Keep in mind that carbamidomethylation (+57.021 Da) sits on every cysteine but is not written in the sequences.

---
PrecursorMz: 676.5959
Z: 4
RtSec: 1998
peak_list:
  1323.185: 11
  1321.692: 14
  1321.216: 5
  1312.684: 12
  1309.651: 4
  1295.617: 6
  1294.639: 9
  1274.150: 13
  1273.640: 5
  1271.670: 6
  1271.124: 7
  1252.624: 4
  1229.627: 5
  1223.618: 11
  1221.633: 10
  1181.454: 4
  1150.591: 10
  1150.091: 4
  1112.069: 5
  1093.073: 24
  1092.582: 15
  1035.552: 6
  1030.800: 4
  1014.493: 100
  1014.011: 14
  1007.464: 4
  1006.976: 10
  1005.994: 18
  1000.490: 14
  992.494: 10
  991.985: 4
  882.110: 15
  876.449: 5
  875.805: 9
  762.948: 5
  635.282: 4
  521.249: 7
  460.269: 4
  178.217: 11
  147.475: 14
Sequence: M(ox)VAADNQDTSNLPQLAVPAPRVSHR [highly likely, 90%]
Modifications: oxidation on M1
Mass error: -0.5 ppm
Backbone bonds with an ion: 6 of 24
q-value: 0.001
Residues the ladder does not order: M1-A4, Q7-N11, L12-R21, V22-H24
Ion assignments:
1092.582  z20^2+
1274.150  c24^2+ isotope
1150.591  z21^2+ isotope
1035.552  z19^2+
762.948  z14^2+
1112.069  c21^2+
1273.640  c24^2+
635.282  c6
1150.091  z21^2+

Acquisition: Sample details: run type: standard; material: synthetic tryptic peptide pool. Instrument used: Orbitrap Fusion ETD. Fragmentation used: ETD. Source: synthetic peptides.